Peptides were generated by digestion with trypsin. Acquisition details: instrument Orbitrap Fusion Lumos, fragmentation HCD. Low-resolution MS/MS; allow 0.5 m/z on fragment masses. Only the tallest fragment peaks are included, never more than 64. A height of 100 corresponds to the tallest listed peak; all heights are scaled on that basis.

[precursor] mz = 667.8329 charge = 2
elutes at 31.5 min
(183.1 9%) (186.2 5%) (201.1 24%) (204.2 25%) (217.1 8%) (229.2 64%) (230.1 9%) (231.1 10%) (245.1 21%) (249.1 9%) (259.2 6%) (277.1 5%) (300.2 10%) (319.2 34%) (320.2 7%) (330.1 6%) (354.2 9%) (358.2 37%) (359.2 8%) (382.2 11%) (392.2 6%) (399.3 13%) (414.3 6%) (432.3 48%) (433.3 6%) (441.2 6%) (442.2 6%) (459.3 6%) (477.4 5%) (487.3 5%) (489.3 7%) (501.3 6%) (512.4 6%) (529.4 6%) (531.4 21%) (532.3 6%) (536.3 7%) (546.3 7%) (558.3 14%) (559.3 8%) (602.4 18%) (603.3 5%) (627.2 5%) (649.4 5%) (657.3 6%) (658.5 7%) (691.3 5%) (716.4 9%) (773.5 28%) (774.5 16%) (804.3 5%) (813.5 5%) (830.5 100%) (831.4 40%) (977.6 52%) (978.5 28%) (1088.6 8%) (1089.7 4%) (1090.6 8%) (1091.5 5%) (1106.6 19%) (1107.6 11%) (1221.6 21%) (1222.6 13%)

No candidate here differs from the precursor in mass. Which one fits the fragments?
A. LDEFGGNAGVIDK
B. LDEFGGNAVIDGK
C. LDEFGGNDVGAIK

B, peptide LDEFGGNAVIDGK.

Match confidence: 99%
Labelled peaks:
204.2	y2
319.2	y3
432.3	y4
531.4	y5
602.4	y6
716.4	y7
773.5	y8
830.5	y9
977.6	y10
489.3	y10++
1106.6	y11
1221.6	y12
229.2	b2
358.2	b3
804.3	b8
186.2	y2-H2O
414.3	y4-H2O
813.5	y9-NH3
1088.6	y11-H2O
487.3	b4-H2O
201.1	a2
330.1	a3
477.4	a4
359.2	b3 13C
433.3	y4 13C
532.3	y5 13C
603.3	y6 13C
774.5	y8 13C
831.4	y9 13C
978.5	y10 13C
1089.7	y11-H2O 13C
1107.6	y11 13C
1222.6	y12 13C